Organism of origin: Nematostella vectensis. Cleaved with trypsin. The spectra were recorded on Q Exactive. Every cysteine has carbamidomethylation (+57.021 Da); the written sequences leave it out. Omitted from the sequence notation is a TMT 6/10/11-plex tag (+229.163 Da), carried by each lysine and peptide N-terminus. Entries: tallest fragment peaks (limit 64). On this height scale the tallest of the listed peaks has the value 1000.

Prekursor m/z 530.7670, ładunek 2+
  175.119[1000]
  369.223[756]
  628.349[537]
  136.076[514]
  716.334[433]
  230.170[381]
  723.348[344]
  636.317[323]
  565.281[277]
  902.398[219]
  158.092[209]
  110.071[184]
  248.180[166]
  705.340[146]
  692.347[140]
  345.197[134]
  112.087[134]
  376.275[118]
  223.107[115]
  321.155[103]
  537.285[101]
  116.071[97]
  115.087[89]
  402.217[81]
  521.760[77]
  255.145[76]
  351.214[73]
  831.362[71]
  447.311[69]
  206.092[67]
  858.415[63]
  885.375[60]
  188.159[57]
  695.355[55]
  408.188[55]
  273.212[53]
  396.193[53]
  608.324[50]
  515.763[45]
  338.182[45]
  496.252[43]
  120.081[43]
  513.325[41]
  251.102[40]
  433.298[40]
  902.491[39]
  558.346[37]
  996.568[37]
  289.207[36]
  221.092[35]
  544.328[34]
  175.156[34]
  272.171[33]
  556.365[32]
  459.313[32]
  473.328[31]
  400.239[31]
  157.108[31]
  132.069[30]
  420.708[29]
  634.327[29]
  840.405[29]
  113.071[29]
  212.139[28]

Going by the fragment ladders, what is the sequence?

For precursor m/z 530.7670 and charge 2+: neutral mass 1059.519 Da.

y fragments, read from the C-terminus, starting with one water and one proton (19.018):
y1 175.119: +156.101 = R
y2 338.182: +163.063 = Y
y4 496.252: +158.070 = possibly A + S, or G + T (order not shown)
y6 716.334: +220.082 = possibly G + Y (order not shown)
Beyond the last y ion, up to the whole peptide (MH+): 344.19 = D with the terminal +229.16

Stepping through the b ions from the N-terminus, beginning from a proton (1.007):
b1 345.197: +344.190 = D with the terminal +229.16
b2 402.217: +57.020 = G
b3 565.281: +163.064 = Y
b4 636.317: +71.036 = A
b5 723.348: +87.031 = S
Interval from the last b ion to the full peptide (MH+ less H2O): 319.17 = possibly R + Y (order not shown)

The peptide that matches is DGYASYR, with a calculated mass of 1059.519 Da.

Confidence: 0.99
Matched peaks:
R-NH3 immonium	112.087
Y immonium	136.076
y1-H2O	157.108
y1-NH3	158.092
y1	175.119
internal-GY	221.092
internal-SY-CO	223.107
tag ion	230.170
internal-SY	251.102
y2-NH3	321.155
y2	338.182
b1	345.197
b2	402.217
y3-NH3	408.188
y4	496.252
precursor-H2O++	521.760
a3	537.285
b3	565.281
a4	608.324
b4	636.317
a5	695.355
b5-H2O	705.340
y6	716.334
b5	723.348